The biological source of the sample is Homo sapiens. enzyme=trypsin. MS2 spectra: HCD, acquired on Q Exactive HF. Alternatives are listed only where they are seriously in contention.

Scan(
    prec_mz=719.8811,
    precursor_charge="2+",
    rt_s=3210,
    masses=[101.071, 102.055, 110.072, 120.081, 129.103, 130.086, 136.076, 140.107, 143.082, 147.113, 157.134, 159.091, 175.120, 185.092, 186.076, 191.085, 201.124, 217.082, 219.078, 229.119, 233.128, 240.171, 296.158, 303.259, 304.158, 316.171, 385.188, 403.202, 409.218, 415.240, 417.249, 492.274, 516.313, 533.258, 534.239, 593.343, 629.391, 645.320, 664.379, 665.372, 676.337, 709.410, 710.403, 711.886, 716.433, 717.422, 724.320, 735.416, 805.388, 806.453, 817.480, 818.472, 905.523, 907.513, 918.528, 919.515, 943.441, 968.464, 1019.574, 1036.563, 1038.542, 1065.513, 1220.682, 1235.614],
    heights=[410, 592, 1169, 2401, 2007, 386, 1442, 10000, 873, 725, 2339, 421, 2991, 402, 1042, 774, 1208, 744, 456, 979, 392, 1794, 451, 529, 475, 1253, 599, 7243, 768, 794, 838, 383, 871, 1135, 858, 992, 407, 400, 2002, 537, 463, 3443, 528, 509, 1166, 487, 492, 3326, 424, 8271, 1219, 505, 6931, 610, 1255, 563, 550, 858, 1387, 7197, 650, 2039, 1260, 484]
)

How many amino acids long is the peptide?
Number of residues: 12.

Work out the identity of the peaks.
y1+ +R at 175.120 | y3+ +YA at 409.218 | y4+ +K[Propionyl] at 593.343 | y5+ +A at 664.379 | y6+ +A at 735.416 | y7+ +A at 806.453 | y8+ +V at 905.523 | y9+ +M at 1036.563 | y10+ +K[Propionyl] at 1220.682 | b2+ +SM at 219.078 | b3+ +K[Propionyl] at 403.202 | b4+ +M at 534.239 | b3-H2O+ at 385.188 | a2+ at 191.085 | int(AA) at 143.082 | int(MK[Propionyl]) at 316.171 | int(K[Propionyl]MV) at 415.240 | immonium Y at 136.076

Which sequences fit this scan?
SMK[Propionyl]MVAAAK[Propionyl]YAR - good